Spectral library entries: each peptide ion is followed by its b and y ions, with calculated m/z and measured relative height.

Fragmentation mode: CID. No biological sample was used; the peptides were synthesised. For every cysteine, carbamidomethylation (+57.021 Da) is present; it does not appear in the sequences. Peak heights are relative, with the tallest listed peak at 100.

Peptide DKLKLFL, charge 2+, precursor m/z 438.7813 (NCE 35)
mz 132.102 intens 7 "y1"
mz 243.158 intens 1 "b4^2"
mz 244.129 intens 19 "b2"
mz 260.678 intens 11 "y4^2"
mz 279.170 intens 21 "y2"
mz 357.213 intens 15 "b3"
mz 373.234 intens 57 "b6^2"
mz 381.268 intens 93 "y6^2"
mz 392.254 intens 6 "y3"
mz 485.308 intens 10 "b4"
mz 520.349 intens 30 "y4"
mz 598.392 intens 15 "b5"
mz 633.433 intens 100 "y5"
mz 745.461 intens 26 "b6"

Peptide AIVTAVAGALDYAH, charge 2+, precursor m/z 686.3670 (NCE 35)
mz 227.114 intens 2 "y2"
mz 284.197 intens 2 "b3"
mz 385.245 intens 2 "b4"
mz 390.177 intens 10 "y3"
mz 456.282 intens 10 "b5"
mz 505.204 intens 43 "y4"
mz 544.772 intens 2 "y11^2"
mz 555.350 intens 22 "b6"
mz 594.306 intens 9 "y12^2"
mz 618.288 intens 29 "y5"
mz 626.387 intens 61 "b7"
mz 650.848 intens 2 "y13^2"
mz 746.347 intens 100 "y7"
mz 754.446 intens 26 "b9"
mz 817.384 intens 44 "y8"
mz 867.530 intens 35 "b10"
mz 916.452 intens 33 "y9"
mz 982.557 intens 11 "b11"
mz 987.489 intens 6 "y10"
mz 1088.537 intens 8 "y11"
mz 1145.620 intens 2 "b12"
mz 1187.605 intens 3 "y12"
mz 1216.657 intens 3 "b13"

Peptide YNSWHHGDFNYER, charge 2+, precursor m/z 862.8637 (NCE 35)
mz 278.114 intens 2 "b2"
mz 304.162 intens 1 "y2"
mz 365.146 intens 3 "b3"
mz 422.185 intens 1 "y6^2"
mz 467.225 intens 3 "y3"
mz 519.225 intens 9 "y8^2"
mz 551.225 intens 1 "b4"
mz 572.733 intens 1 "b9^2"
mz 581.268 intens 6 "y4"
mz 587.755 intens 12 "y9^2"
mz 680.794 intens 13 "y10^2"
mz 688.284 intens 29 "b5"
mz 711.286 intens 4 "b11^2"
mz 724.311 intens 20 "y11^2"
mz 728.336 intens 58 "y5"
mz 775.808 intens 5 "b12^2"
mz 781.332 intens 12 "y12^2"
mz 825.343 intens 35 "b6"
mz 843.363 intens 7 "y6"
mz 882.364 intens 3 "b7"
mz 900.385 intens 83 "y7"
mz 997.391 intens 33 "b8"
mz 1037.443 intens 100 "y8"
mz 1144.459 intens 4 "b9"
mz 1174.502 intens 44 "y9"
mz 1258.502 intens 7 "b10"
mz 1360.582 intens 5 "y10"
mz 1421.566 intens 2 "b11"
mz 1447.614 intens 2 "y11"
mz 1550.608 intens 10 "b12"

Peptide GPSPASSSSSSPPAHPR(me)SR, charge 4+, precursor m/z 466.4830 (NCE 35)
mz 155.081 intens 7 "b2"
mz 175.119 intens 2 "y1"
mz 177.112 intens 1 "y4^3"
mz 242.114 intens 11 "b3"
mz 262.151 intens 2 "y2"
mz 333.693 intens 8 "y5^2"
mz 339.166 intens 2 "b4"
mz 340.190 intens 24 "y9^3"
mz 369.212 intens 35 "y6^2"
mz 398.211 intens 18 "y11^3"
mz 410.203 intens 22 "b5"
mz 417.738 intens 78 "y7^2"
mz 427.222 intens 15 "y12^3"
mz 432.268 intens 5 "y3"
mz 456.232 intens 7 "y13^3"
mz 485.243 intens 6 "y14^3"
mz 497.235 intens 8 "b6"
mz 508.922 intens 1 "y15^3"
mz 509.781 intens 100 "y9^2"
mz 529.320 intens 32 "y4"
mz 541.273 intens 51 "y16^3"
mz 553.297 intens 86 "y10^2"
mz 570.284 intens 33 "y17^3"
mz 584.267 intens 5 "b7"
mz 596.813 intens 27 "y11^2"
mz 640.329 intens 7 "y12^2"
mz 666.379 intens 2 "y5"
mz 671.299 intens 7 "b8"
mz 737.417 intens 2 "y6"
mz 758.332 intens 9 "b9"
mz 834.469 intens 2 "y7"
mz 845.364 intens 6 "b10"
mz 932.396 intens 5 "b11"

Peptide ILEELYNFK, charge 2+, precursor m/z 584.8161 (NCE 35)
mz 227.175 intens 22 "b2"
mz 294.181 intens 4 "y2"
mz 356.218 intens 7 "b3"
mz 408.224 intens 16 "y3"
mz 471.732 intens 4 "y7^2"
mz 485.261 intens 10 "b4"
mz 528.274 intens 4 "y8^2"
mz 571.287 intens 30 "y4"
mz 598.345 intens 9 "b5"
mz 684.372 intens 13 "y5"
mz 761.408 intens 9 "b6"
mz 813.414 intens 22 "y6"
mz 875.451 intens 3 "b7"
mz 942.457 intens 100 "y7"
mz 1022.519 intens 1 "b8"
mz 1055.541 intens 7 "y8"

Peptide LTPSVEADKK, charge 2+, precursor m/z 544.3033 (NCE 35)
mz 215.139 intens 4 "b2"
mz 275.208 intens 6 "y2"
mz 437.237 intens 100 "y8^2"
mz 461.272 intens 2 "y4"
mz 471.251 intens 3 "b9^2"
mz 487.761 intens 4 "y9^2"
mz 498.292 intens 1 "b5"
mz 590.314 intens 2 "y5"
mz 689.383 intens 2 "y6"
mz 776.415 intens 1 "y7"
mz 813.399 intens 4 "b8"
mz 873.468 intens 20 "y8"
mz 941.494 intens 2 "b9"

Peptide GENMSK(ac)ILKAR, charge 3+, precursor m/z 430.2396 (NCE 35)
mz 187.071 intens 10 "b2"
mz 246.156 intens 1 "y2"
mz 301.114 intens 3 "b3"
mz 374.251 intens 1 "y3"
mz 385.766 intens 2 "y6^2"
mz 487.335 intens 2 "y4"
mz 494.802 intens 13 "y8^2"
mz 551.824 intens 100 "y9^2"
mz 600.419 intens 3 "y5"

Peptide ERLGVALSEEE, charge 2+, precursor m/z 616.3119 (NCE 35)
mz 277.103 intens 15 "y2"
mz 278.166 intens 2 "b5^2"
mz 286.151 intens 7 "b2"
mz 370.227 intens 4 "b7^2"
mz 399.235 intens 4 "b3"
mz 406.146 intens 6 "y3"
mz 413.743 intens 4 "b8^2"
mz 456.257 intens 6 "b4"
mz 478.264 intens 8 "b9^2"
mz 493.178 intens 58 "y4"
mz 542.785 intens 61 "b10^2"
mz 551.791 intens 4 "y10^2"
mz 555.325 intens 38 "b5"
mz 606.262 intens 35 "y5"
mz 626.362 intens 20 "b6"
mz 677.299 intens 31 "y6"
mz 739.446 intens 100 "b7"
mz 776.367 intens 5 "y7"
mz 826.478 intens 24 "b8"
mz 833.389 intens 6 "y8"
mz 946.473 intens 12 "y9"
mz 955.521 intens 44 "b9"
mz 1084.563 intens 21 "b10"
mz 1102.574 intens 1 "y10"

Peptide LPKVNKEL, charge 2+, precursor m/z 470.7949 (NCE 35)
mz 211.144 intens 5 "b2"
mz 252.145 intens 2 "y4^2"
mz 261.145 intens 2 "y2"
mz 339.239 intens 11 "b3"
mz 340.726 intens 6 "b6^2"
mz 365.727 intens 50 "y6^2"
mz 389.239 intens 4 "y3"
mz 405.248 intens 77 "b7^2"
mz 414.253 intens 100 "y7^2"
mz 438.307 intens 8 "b4"
mz 503.282 intens 5 "y4"
mz 552.350 intens 6 "b5"
mz 602.351 intens 11 "y5"
mz 680.445 intens 15 "b6"
mz 730.446 intens 15 "y6"
mz 809.488 intens 11 "b7"
mz 827.499 intens 7 "y7"

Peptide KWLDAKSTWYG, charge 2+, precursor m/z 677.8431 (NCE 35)
mz 239.103 intens 20 "y2"
mz 315.182 intens 13 "b2"
mz 371.182 intens 2 "y6^2"
mz 415.232 intens 6 "b7^2"
mz 425.182 intens 9 "y3"
mz 428.266 intens 23 "b3"
mz 465.756 intens 2 "b8^2"
mz 526.230 intens 10 "y4"
mz 543.293 intens 58 "b4"
mz 558.795 intens 33 "b9^2"
mz 613.262 intens 25 "y5"
mz 614.330 intens 50 "b5"
mz 640.327 intens 100 "b10^2"
mz 741.357 intens 19 "y6"
mz 742.425 intens 38 "b6"
mz 812.394 intens 75 "y7"
mz 829.457 intens 7 "b7"
mz 927.421 intens 41 "y8"
mz 930.504 intens 17 "b8"
mz 1040.505 intens 58 "y9"
mz 1116.584 intens 35 "b9"
mz 1226.584 intens 71 "y10"

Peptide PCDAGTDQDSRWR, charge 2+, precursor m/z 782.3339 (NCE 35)
mz 258.091 intens 1 "b2"
mz 361.198 intens 4 "y2"
mz 373.118 intens 7 "b3"
mz 424.212 intens 8 "y6^2"
mz 444.155 intens 3 "b4"
mz 501.176 intens 2 "b5"
mz 517.299 intens 1 "y3"
mz 532.249 intens 1 "y8^2"
mz 560.760 intens 3 "y9^2"
mz 596.279 intens 100 "y10^2"
mz 602.224 intens 2 "b6"
mz 604.331 intens 28 "y4"
mz 653.792 intens 10 "y11^2"
mz 695.278 intens 3 "b12^2"
mz 717.251 intens 24 "b7"
mz 719.358 intens 3 "y5"
mz 733.807 intens 9 "y12^2"
mz 845.309 intens 1 "b8"
mz 847.417 intens 19 "y6"
mz 960.336 intens 19 "b9"
mz 962.444 intens 7 "y7"
mz 1120.513 intens 1 "y9"
mz 1191.550 intens 2 "y10"
mz 1203.469 intens 2 "b11"
mz 1389.549 intens 4 "b12"

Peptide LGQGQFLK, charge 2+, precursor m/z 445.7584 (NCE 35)
mz 147.113 intens 18 "y1"
mz 171.113 intens 20 "b2"
mz 260.197 intens 13 "y2"
mz 296.676 intens 6 "y5^2"
mz 299.171 intens 29 "b3"
mz 356.193 intens 5 "b4"
mz 360.706 intens 88 "y6^2"
mz 389.216 intens 14 "y7^2"
mz 407.265 intens 23 "y3"
mz 484.251 intens 5 "b5"
mz 535.324 intens 7 "y4"
mz 592.345 intens 100 "y5"
mz 631.320 intens 5 "b6"
mz 720.404 intens 43 "y6"
mz 744.404 intens 21 "b7"
mz 777.425 intens 51 "y7"

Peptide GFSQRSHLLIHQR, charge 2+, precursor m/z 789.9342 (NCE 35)
mz 303.178 intens 14 "y2"
mz 332.164 intens 36 "b6^2"
mz 390.248 intens 4 "y6^2"
mz 440.236 intens 68 "y3"
mz 457.236 intens 7 "b8^2"
mz 502.293 intens 11 "y8^2"
mz 513.778 intens 14 "b9^2"
mz 553.320 intens 39 "y4"
mz 570.320 intens 18 "b10^2"
mz 576.289 intens 39 "b5"
mz 580.344 intens 11 "y9^2"
mz 638.849 intens 21 "b11^2"
mz 644.373 intens 21 "y10^2"
mz 663.321 intens 14 "b6"
mz 666.405 intens 43 "y5"
mz 687.889 intens 7 "y11^2"
mz 702.878 intens 39 "b12^2"
mz 761.423 intens 21 "y12^2"
mz 779.489 intens 39 "y6"
mz 800.380 intens 11 "b7"
mz 913.464 intens 32 "b8"
mz 916.548 intens 54 "y7"
mz 1003.580 intens 89 "y8"
mz 1026.548 intens 36 "b9"
mz 1139.632 intens 100 "b10"
mz 1276.691 intens 25 "b11"
mz 1404.750 intens 54 "b12"

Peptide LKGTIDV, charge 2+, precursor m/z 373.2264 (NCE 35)
mz 118.086 intens 20 "y1"
mz 233.113 intens 42 "y2"
mz 242.186 intens 26 "b2"
mz 314.687 intens 39 "b6^2"
mz 316.684 intens 14 "y6^2"
mz 346.197 intens 8 "y3"
mz 400.255 intens 7 "b4"
mz 504.266 intens 30 "y5"
mz 513.340 intens 45 "b5"
mz 628.366 intens 100 "b6"
mz 632.361 intens 16 "y6"